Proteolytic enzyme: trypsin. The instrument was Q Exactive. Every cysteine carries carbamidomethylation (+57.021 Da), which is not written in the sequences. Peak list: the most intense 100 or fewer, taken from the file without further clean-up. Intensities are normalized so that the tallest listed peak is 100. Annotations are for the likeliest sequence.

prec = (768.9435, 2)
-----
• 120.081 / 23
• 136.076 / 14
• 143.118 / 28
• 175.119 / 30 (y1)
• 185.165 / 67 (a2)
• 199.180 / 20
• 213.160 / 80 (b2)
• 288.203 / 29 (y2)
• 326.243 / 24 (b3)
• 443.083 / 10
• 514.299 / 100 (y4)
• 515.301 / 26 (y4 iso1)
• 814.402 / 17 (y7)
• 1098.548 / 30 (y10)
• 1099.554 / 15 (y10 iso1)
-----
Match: VILIGNLGQDPEIR 0.99
Modifications: none
Chemical formula: C68H117N19O21
Cleavages seen: 7 of 13
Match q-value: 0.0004
Order taken from the database: V1-I2, G5-L7, G8-D10, P11-E12